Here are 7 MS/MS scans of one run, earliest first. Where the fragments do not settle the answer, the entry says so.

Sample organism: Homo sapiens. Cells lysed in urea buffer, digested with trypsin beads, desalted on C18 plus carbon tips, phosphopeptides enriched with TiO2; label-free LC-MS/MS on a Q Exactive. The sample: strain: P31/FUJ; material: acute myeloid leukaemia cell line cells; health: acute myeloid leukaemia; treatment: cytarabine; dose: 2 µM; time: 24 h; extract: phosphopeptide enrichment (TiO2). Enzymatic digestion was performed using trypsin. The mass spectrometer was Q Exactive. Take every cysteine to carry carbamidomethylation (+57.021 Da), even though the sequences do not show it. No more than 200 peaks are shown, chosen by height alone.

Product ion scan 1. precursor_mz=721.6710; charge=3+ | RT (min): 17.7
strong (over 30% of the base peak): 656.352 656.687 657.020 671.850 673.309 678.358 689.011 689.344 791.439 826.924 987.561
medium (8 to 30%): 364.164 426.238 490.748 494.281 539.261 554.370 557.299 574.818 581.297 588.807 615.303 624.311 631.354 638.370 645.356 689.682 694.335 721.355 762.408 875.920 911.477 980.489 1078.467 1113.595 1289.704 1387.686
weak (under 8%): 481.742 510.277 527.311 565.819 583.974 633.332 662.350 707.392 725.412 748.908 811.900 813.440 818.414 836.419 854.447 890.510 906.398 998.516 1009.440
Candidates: {"VRANS[+79.9663]KSEGS[+79.9663]PVLPHEPAK": "85%", "VRANSKS[+79.9663]EGS[+79.9663]PVLPHEPAK": "15%"}
Calculated monoisotopic mass: 2161.9922 Da; Share of listed intensity explained: 43%; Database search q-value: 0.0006; Protein's organism: Homo sapiens; Neutral mass: 2161.991 Da
Fragment assignments for the leading candidate: y6 at 678.358 | y9 at 987.561 | y7 at 791.439 | prec-H3PO4^3+ isotope at 689.344 | prec-H3PO4^3+ at 689.011 | b16-H3PO4^2+ at 875.920 | b13-H3PO4^2+ at 694.335 | prec-H3PO4^3+ 2nd isotope at 689.682 | b9-H3PO4 at 911.477 | y9^2+ at 494.281 | y5 at 581.297 | b10-H3PO4 at 1078.467 | y4-H2O at 426.238 | b6-H3PO4 at 638.370 | b13-H3PO4 at 1387.686 | y11-H3PO4^2+ at 557.299 | y11-H3PO4 at 1113.595 | y8 at 890.510 | b8-H3PO4 at 854.447 | b9 at 1009.440 | b5-H3PO4 at 510.277 | b7-H3PO4 at 725.412

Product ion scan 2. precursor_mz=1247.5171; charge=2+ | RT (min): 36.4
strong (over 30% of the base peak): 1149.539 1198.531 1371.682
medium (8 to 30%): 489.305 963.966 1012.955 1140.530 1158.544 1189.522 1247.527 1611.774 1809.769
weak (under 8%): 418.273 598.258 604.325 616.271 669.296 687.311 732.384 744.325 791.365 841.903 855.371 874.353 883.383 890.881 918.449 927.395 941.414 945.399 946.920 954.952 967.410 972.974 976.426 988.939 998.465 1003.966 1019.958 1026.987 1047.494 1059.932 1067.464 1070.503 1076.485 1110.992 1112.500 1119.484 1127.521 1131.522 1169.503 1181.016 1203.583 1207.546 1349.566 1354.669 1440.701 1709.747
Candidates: {"TGSGS[+79.9663]PFAGNS[+79.9663]PAREGEQDAASLK": "85%", "TGS[+79.9663]GSPFAGNS[+79.9663]PAREGEQDAASLK": "10%"}
Calculated monoisotopic mass: 2493.0210 Da; Share of listed intensity explained: 45%; Protein's organism: Homo sapiens; Neutral mass: 2493.020 Da
Fragment assignments for the leading candidate: prec-H3PO4^2+ at 1198.531 | y13 at 1371.682 | y19-H3PO4^2+ at 963.966 | y19^2+ at 1012.955 | y16-H3PO4 at 1611.774 | y5 at 489.305 | y10 at 1047.494 | y11 at 1203.583 | y16 at 1709.747 | y9 at 918.449 | b8-H3PO4 at 687.311 | b7-H3PO4 at 616.271 | y14-H3PO4 at 1440.701 | b14-H3PO4 at 1349.566 | y22-H3PO4^2+ at 1119.484 | y13-NH3 at 1354.669 | y4 at 418.273 | y17-H3PO4^2+ at 841.903 | y7 at 732.384 | y19-H2O^2+ at 1003.966 | y16^2+ at 855.371 | y6 at 604.325 | y17^2+ at 890.881 | b9-H3PO4 at 744.325

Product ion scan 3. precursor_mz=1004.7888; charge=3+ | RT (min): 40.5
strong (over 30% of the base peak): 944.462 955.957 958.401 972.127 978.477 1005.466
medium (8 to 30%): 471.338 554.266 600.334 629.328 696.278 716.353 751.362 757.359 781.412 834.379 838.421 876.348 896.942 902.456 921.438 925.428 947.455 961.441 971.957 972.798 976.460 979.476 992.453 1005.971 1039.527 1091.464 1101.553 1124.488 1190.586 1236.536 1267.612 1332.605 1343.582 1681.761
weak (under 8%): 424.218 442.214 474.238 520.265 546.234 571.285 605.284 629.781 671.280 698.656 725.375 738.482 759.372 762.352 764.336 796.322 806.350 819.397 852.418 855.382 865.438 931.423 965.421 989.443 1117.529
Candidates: {"HISESCPFPS[+79.9663]PGGQLAEVHSVSPEQGAK": "90%"}
Calculated monoisotopic mass: 3011.3485 Da; Share of listed intensity explained: 27%; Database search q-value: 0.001; Protein's organism: Homo sapiens; Neutral mass: 3011.345 Da
Fragment assignments: b8 at 958.401 | prec-H3PO4^3+ at 972.127 | y7 at 716.353 | y26-H3PO4^2+ at 1332.605 | y10 at 1039.527 | y9 at 902.456 | y6 at 629.328 | y17-H2O^2+ at 838.421 | b10-H3PO4 at 1124.488 | y12 at 1267.612 | b6-H2O at 696.278 | y15-H2O^2+ at 781.412 | b5 at 554.266 | y10^2+ at 520.265

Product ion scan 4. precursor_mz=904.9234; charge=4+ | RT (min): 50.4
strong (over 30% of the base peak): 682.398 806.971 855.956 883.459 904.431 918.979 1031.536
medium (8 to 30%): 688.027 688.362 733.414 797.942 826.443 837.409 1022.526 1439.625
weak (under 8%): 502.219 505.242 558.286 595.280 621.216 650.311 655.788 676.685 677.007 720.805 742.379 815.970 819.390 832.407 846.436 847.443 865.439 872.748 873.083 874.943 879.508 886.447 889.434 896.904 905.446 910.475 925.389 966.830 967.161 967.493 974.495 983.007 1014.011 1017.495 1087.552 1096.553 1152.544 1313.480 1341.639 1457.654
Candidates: {"TAST[+79.9663]PT[+79.9663]PPQTGGGLEPQANGETPQVAVIVRPDDR": "35%", "TAS[+79.9663]TPT[+79.9663]PPQTGGGLEPQANGETPQVAVIVRPDDR": "10%", "TAS[+79.9663]T[+79.9663]PTPPQTGGGLEPQANGETPQVAVIVRPDDR": "10%", "T[+79.9663]ASTPT[+79.9663]PPQTGGGLEPQANGETPQVAVIVRPDDR": "10%"}
Neutral mass: 3615.664 Da
Fragment assignments for the leading candidate: y19^2+ at 1031.536 | y17^2+ at 918.979 | y16^2+ at 883.459 | y15^2+ at 826.443 | y19^3+ at 688.027 | y19-H2O^2+ at 1022.526 | y19^3+ isotope at 688.362 | y13^2+ at 733.414 | y14^2+ at 797.942 | b15-H3PO4 at 1457.654 | y17-NH3^2+ at 910.475 | y18^2+ at 983.007 | y18-NH3^2+ at 974.495 | y16-NH3^2+ at 874.943 | b13 at 1313.480 | y28^3+ at 966.830 | y28^3+ 2nd isotope at 967.493 | b6-H3PO4 at 621.216 | y20-NH3^2+ at 1087.552 | y28^3+ isotope at 967.161 | y4 at 502.219

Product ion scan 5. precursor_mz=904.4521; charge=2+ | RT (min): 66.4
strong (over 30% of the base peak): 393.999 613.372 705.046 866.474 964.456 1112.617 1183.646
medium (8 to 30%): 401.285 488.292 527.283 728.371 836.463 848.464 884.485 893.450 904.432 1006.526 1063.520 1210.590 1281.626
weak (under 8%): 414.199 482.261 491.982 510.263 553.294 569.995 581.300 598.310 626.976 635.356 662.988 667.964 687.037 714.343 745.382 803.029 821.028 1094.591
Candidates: {"GIENLAFVPSS[+79.9663]PDILR": "80%", "GIENLAFVPS[+79.9663]SPDILR": "10%"}
Protein's organism: Homo sapiens; Neutral mass: 1806.890 Da
Fragment assignments for the leading candidate: y8-H3PO4 at 866.474 | y8 at 964.456 | y10-H3PO4 at 1112.617 | y11-H3PO4 at 1183.646 | y5 at 613.372 | y10 at 1210.590 | y11 at 1281.626 | y3 at 401.285 | y9 at 1063.520 | b5 at 527.283 | b7-NH3 at 728.371 | b4 at 414.199 | b5-NH3 at 510.263 | b6-NH3 at 581.300 | b7 at 745.382 | b6 at 598.310

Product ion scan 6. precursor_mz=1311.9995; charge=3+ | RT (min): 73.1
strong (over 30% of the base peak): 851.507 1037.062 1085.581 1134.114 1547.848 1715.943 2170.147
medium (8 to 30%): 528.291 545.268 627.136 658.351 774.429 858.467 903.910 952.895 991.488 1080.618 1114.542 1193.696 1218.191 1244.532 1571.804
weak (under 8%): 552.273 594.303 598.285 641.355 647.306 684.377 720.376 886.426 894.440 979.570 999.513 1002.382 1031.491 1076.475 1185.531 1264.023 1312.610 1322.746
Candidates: {"SQLSFLPTEAQAQVS[+79.9663]PPPPYPAPQELTQPLLQQPR": "30%", "SQLS[+79.9663]FLPTEAQAQVSPPPPYPAPQELTQPLLQQPR": "25%", "S[+79.9663]QLSFLPTEAQAQVSPPPPYPAPQELTQPLLQQPR": "25%", "SQLSFLPT[+79.9663]EAQAQVSPPPPYPAPQELTQPLLQQPR": "10%"}
Protein's organism: Homo sapiens; Neutral mass: 3932.977 Da
Fragment assignments for the leading candidate: y15 at 1715.943 | y20^2+ at 1134.114 | y18^2+ at 1037.062 | y7 at 851.507 | y13 at 1547.848 | y19 at 2170.147 | y19^2+ at 1085.581 | y9 at 1080.618 | y4 at 528.291 | y10 at 1193.696 | y13^2+ at 774.429 | b5-H2O at 545.268 | y15^2+ at 858.467 | b6-H2O at 658.351 | y11 at 1322.746 | y8 at 979.570 | internal-PTEAQA at 598.285

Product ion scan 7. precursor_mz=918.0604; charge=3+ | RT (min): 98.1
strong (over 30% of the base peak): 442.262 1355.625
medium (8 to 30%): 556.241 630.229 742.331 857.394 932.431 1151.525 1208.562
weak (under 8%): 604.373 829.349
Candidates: {"[+42.0106]-ASTGS[+79.9663]QASDIDEIFGFFNDGEPPTK": "30%", "[+42.0106]-AS[+79.9663]TGSQASDIDEIFGFFNDGEPPTK": "25%", "[+42.0106]-ASTGSQAS[+79.9663]DIDEIFGFFNDGEPPTK": "25%", "[+42.0106]-AST[+79.9663]GSQASDIDEIFGFFNDGEPPTK": "15%"}
Protein's organism: Homo sapiens; Neutral mass: 2751.159 Da
Fragment assignments for the leading candidate: y4 at 442.262 | y12 at 1355.625 | y11 at 1208.562 | y10 at 1151.525 | y8 at 857.394 | b6-H3PO4 at 556.241